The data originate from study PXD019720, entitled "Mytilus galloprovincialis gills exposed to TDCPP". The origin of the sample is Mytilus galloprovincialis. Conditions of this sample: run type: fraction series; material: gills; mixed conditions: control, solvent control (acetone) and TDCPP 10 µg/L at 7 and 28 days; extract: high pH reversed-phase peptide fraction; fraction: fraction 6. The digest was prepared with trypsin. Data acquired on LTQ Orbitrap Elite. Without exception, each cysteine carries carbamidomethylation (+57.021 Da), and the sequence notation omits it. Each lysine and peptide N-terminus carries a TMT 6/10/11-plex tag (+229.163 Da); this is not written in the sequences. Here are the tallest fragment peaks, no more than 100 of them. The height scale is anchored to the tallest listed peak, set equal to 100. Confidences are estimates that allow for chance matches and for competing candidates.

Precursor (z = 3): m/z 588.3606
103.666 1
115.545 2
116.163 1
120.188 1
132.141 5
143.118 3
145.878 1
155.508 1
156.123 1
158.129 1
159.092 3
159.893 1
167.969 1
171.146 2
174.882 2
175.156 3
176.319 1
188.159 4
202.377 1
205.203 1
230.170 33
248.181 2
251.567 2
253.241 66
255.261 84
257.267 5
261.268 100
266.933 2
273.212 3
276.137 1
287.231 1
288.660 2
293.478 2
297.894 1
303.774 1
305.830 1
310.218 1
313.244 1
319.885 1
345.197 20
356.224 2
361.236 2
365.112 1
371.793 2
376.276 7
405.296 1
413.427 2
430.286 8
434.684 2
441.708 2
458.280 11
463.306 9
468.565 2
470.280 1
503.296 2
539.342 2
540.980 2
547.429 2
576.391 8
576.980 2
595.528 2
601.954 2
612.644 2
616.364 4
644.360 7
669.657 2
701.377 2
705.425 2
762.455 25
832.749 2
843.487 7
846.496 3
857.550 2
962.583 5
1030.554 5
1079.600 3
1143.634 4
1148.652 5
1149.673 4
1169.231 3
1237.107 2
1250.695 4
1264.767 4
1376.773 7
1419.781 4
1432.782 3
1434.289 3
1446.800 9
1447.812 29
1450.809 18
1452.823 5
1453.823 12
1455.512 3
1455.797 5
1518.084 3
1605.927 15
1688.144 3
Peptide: DIWKGEISK (prob. 99%)
Elemental formula: C73[13C]12H138N15[15N]3O21
Theoretical neutral mass: 1762.0598 Da
Matched intensity: 21%
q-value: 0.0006
Precursor neutral mass: 1762.060 Da
Matched peaks:
230.170 cleaved tag
762.455 y5
345.197 b1
458.280 b2
463.306 y2
576.391 y3
430.286 a2
644.360 b3
376.276 y1
616.364 a3
159.092 imm(W)